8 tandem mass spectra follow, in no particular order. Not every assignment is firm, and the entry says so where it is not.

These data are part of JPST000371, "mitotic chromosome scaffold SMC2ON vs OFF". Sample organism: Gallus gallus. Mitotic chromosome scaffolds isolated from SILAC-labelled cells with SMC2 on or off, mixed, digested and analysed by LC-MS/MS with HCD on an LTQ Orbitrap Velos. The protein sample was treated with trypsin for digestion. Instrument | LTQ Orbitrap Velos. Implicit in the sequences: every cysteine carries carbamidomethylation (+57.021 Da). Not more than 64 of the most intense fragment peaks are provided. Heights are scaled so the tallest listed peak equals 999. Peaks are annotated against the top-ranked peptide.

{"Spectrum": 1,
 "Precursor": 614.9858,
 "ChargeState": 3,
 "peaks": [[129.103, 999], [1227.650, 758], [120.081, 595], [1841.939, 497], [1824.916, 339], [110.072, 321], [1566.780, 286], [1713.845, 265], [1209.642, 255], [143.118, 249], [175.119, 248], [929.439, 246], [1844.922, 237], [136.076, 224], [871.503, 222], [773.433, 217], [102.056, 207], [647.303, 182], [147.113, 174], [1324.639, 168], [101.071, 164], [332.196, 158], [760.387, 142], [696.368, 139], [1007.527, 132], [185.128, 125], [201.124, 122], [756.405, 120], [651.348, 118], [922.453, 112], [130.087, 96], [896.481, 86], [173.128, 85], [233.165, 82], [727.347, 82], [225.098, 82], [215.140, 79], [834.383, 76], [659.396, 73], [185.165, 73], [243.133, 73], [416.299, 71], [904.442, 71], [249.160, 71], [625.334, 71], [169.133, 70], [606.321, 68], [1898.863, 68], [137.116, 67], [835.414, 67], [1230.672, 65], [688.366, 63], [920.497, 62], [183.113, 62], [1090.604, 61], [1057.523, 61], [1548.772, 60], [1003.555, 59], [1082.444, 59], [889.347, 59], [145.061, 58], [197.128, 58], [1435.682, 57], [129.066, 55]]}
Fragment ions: 175.119 is y1+ | 416.299 is y3+ | 773.433 is y6+ | 920.497 is y7+ | 1007.527 is y8+ | 1324.639 is y11+ | 727.347 is y12++ | 1566.780 is y13+ | 1713.845 is y14+ | 835.414 is b7+ | 922.453 is b8+ | 756.405 is y6-NH3+ | 1435.682 is y12-H2O+ | 1548.772 is y13-H2O+ | 688.366 is b6-H2O+ | 904.442 is b8-H2O+ | 1841.939 is prec+ | 102.056 is immonium E | 120.081 is immonium F
Candidate: KFLESTESFNNELKR selected as M+1 [near certain, 99%]
Calculated monoisotopic mass: 1840.9319 Da

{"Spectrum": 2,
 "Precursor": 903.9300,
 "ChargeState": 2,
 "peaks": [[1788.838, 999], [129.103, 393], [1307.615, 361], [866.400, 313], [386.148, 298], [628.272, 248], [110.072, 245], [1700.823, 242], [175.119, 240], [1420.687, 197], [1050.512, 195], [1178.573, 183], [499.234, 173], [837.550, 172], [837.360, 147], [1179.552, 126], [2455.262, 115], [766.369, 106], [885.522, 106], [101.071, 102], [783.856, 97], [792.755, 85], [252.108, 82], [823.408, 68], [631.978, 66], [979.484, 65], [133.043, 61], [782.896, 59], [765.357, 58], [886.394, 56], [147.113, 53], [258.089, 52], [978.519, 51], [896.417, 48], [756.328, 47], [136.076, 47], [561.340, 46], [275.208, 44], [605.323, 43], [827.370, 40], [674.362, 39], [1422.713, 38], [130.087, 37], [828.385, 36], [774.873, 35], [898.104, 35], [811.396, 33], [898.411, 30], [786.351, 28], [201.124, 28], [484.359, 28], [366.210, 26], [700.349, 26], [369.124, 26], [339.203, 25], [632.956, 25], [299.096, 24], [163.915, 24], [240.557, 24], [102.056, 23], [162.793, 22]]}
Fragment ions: 147.113 is y1+ | 275.208 is y2+ | 605.323 is y6+ | 765.357 is y7+ | 866.400 is y8+ | 979.484 is y9+ | 1050.512 is y10+ | 1178.573 is y11+ | 1307.615 is y12+ | 1420.687 is y13+ | 774.873 is y14++ | 823.408 is y15++ | 258.089 is b2+ | 386.148 is b3+ | 499.234 is b4+ | 628.272 is b5+ | 756.328 is b6+ | 827.370 is b7+ | 129.103 is y1-H2O+ | 130.087 is y1-NH3+ | 766.369 is y14-NH3++ | 369.124 is b3-NH3+ | 133.043 is a1+ | 339.203 is internal-PQL | 101.071 is immonium Q | 102.056 is immonium E
Candidate: CPQLEQAITCSGGEKK selected as M+1 [near certain, 99%]
Calculated monoisotopic mass: 1804.8448 Da

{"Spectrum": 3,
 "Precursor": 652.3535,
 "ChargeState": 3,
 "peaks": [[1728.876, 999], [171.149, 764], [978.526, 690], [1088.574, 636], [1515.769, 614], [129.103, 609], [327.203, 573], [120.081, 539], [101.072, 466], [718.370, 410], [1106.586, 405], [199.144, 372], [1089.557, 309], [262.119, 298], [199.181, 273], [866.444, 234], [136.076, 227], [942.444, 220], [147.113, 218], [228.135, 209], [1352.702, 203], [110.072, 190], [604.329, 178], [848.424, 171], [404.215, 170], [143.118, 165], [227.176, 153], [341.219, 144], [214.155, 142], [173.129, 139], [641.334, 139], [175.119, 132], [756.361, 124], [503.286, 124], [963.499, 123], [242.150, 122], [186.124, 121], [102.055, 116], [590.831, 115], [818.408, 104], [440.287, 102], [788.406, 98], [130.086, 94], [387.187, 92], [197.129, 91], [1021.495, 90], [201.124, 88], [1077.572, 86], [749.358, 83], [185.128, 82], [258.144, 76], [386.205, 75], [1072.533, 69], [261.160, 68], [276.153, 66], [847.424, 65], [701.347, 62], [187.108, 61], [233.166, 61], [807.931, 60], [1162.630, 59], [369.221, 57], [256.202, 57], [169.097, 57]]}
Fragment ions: 185.128 is y1+ | 590.831 is y10++ | 1352.702 is y12+ | 1515.769 is y13+ | 807.931 is y14++ | 1728.876 is y15+ | 227.176 is b2+ | 341.219 is b3+ | 440.287 is b4+ | 199.181 is a2+ | 327.203 is internal-LNV | 101.072 is immonium Q | 136.076 is immonium Y
Candidate: LLNVYGDQTVDVSTVR[Label:13C(6)15N(4)]R[Label:13C(6)15N(4)] [likely, 75%] or something else [long shot, 25%]

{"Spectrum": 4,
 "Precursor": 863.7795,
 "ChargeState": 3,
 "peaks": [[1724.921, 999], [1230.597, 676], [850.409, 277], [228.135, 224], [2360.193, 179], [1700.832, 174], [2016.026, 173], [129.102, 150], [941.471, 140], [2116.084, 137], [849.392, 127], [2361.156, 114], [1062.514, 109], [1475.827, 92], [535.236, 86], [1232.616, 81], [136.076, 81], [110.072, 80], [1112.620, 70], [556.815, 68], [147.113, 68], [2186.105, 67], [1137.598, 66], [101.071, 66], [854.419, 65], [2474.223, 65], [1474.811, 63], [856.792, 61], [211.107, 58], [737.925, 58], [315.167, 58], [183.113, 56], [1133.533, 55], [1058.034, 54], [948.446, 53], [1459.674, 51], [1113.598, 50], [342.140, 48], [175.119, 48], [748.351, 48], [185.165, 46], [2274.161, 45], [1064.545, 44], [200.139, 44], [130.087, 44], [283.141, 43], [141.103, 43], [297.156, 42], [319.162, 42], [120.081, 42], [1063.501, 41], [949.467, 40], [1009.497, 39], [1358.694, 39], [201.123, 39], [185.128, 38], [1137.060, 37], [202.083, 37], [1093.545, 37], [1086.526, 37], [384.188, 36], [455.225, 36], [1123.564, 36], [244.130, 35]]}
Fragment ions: 147.113 is y1+ | 319.162 is y3+ | 535.236 is y5+ | 748.351 is y7+ | 849.392 is y8+ | 948.446 is y9+ | 1062.514 is y10+ | 1133.533 is y11+ | 1230.597 is y12+ | 1459.674 is y14+ | 2016.026 is y19+ | 1058.034 is y20++ | 2186.105 is y21+ | 2360.193 is y23+ | 2474.223 is y24+ | 228.135 is b2+ | 315.167 is b3+ | 129.102 is y1-H2O+ | 130.087 is y1-NH3+ | 244.130 is y2-H2O+ | 949.467 is y18-NH3++ | 211.107 is b2-NH3+ | 297.156 is b3-H2O+ | 384.188 is b4-H2O+ | 455.225 is b5-H2O+ | 200.139 is a2+ | 183.113 is internal-VT-H2O | 201.123 is internal-VT | 202.083 is internal-NS | 283.141 is internal-PAN | 101.071 is immonium Q
Candidate: INSSAVTVDKLTQPANVTNVSEGDK selected as M+2 [near certain, 99%]
Calculated monoisotopic mass: 2586.3137 Da

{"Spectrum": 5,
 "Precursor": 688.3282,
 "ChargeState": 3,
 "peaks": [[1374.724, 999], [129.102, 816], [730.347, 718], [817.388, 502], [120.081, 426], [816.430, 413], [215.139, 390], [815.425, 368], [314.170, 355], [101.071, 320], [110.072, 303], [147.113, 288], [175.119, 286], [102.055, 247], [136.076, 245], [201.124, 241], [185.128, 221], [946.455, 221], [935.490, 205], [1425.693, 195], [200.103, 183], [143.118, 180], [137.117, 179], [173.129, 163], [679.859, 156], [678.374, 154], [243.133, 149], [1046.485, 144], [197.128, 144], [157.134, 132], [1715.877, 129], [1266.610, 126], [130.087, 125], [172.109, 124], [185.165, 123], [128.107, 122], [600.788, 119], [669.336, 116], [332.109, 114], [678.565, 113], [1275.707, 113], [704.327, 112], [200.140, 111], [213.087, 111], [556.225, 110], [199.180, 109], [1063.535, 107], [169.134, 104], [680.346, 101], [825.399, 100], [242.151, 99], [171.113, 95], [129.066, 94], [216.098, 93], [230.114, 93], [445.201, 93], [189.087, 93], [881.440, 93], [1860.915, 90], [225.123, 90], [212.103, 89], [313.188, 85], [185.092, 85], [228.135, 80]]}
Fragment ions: 175.119 is y1+ | 730.347 is y6+ | 817.388 is y7+ | 1046.485 is y9+ | 243.133 is b2+ | 445.201 is b4+ | 225.123 is b2-H2O+ | 556.225 is b5-H2O+ | 102.055 is a1+ | 215.139 is a2+ | 332.109 is internal-SDE | 101.071 is immonium Q
Candidate: EISDEIVTETQSPTNNER selected as M+1 [very likely, 90%]
Calculated monoisotopic mass: 2060.9498 Da

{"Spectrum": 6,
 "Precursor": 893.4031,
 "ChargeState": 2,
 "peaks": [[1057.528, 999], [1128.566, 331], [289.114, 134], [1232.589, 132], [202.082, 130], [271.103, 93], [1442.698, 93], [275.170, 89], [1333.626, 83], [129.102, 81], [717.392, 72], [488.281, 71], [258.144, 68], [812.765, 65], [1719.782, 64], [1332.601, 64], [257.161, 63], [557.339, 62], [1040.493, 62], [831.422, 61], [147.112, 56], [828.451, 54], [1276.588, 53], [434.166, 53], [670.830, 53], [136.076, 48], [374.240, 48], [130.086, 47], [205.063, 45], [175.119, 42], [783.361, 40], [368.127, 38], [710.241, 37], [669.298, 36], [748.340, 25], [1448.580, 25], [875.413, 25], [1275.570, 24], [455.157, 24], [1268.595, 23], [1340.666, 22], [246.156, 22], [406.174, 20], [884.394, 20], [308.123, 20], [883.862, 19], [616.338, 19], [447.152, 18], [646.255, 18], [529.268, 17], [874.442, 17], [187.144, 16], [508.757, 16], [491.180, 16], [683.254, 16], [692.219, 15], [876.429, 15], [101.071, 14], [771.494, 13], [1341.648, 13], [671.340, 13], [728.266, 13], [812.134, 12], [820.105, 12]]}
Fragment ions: 147.112 is y1+ | 275.170 is y2+ | 374.240 is y3+ | 488.281 is y4+ | 616.338 is y5+ | 717.392 is y6+ | 831.422 is y7+ | 1057.528 is y9+ | 529.268 is y9++ | 1128.566 is y10+ | 1332.601 is y12+ | 748.340 is y13++ | 202.082 is b2+ | 289.114 is b3+ | 129.102 is y1-H2O+ | 130.086 is y1-NH3+ | 257.161 is y2-H2O+ | 258.144 is y2-NH3+ | 1040.493 is y9-NH3+ | 783.361 is y14-NH3++ | 271.103 is b3-H2O+ | 434.166 is b4-H2O+ | 491.180 is b5-H2O+ | 710.241 is b7-NH3+ | 205.063 is internal-GM[Oxidation] | 308.123 is internal-SYG | 368.127 is internal-YGM[Oxidation] | 455.157 is internal-SYGM[Oxidation] | 101.071 is immonium Q | 136.076 is immonium Y
Candidate: SNSYGM[Oxidation]APENTQNVQK selected as M+2 [near certain, 99%]
Calculated monoisotopic mass: 1782.7843 Da

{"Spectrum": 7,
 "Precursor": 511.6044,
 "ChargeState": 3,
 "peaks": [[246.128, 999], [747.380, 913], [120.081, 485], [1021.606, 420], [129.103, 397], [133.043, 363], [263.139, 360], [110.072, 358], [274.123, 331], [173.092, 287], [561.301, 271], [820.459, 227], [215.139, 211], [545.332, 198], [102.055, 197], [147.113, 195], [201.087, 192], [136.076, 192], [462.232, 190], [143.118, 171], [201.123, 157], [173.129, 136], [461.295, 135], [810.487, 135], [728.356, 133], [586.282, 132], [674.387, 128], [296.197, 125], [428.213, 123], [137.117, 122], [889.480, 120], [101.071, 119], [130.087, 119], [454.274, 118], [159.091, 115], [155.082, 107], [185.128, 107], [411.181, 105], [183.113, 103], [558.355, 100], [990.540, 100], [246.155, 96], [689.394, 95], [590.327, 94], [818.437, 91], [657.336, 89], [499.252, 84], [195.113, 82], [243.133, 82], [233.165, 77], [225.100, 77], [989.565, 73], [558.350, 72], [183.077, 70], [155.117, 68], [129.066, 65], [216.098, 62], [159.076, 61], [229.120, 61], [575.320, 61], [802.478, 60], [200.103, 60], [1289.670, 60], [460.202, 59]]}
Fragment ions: 590.327 is y5+ | 689.394 is y6+ | 818.437 is y7+ | 889.480 is y8+ | 1289.670 is y12+ | 243.133 is b2+ | 215.139 is a2+ | 102.055 is immonium E
Candidate: LEGELTAEVESAKR selected as M+1 [likely, 80%] or LDKQTEELDKWK [long shot, 5%] or something else [long shot, 15%]
More than one peptide fits the precursor and some of the fragments.

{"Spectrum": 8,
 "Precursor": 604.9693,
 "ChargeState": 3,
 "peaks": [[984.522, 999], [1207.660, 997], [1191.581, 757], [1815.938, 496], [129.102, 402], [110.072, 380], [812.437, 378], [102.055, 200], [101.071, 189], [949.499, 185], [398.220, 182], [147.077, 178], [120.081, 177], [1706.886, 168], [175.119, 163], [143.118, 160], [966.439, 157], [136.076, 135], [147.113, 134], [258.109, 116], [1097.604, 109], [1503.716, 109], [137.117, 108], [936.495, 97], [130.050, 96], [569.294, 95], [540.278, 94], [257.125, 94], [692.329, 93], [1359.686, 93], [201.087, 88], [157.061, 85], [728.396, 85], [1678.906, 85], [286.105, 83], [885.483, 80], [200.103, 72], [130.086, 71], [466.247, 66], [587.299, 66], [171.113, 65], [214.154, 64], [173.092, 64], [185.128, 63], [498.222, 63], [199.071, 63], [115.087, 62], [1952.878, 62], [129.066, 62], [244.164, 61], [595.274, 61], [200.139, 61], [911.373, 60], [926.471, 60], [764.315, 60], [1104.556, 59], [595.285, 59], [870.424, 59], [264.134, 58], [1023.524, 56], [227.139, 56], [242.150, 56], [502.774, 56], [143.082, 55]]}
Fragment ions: 147.077 is y1+ | 926.471 is y8+ | 1023.524 is y9+ | 498.222 is b5+ | 595.274 is b6+ | 692.329 is b7+ | 129.066 is y1-H2O+ | 130.050 is y1-NH3+ | 257.125 is y2-H2O+ | 258.109 is y2-NH3+ | 157.061 is b2-H2O+ | 286.105 is b3-H2O+ | 101.071 is immonium Q | 102.055 is immonium E
Candidate: SSEPPPPPPPQQVAQQQ selected as M+1 [very likely, 90%]
Calculated monoisotopic mass: 1810.8850 Da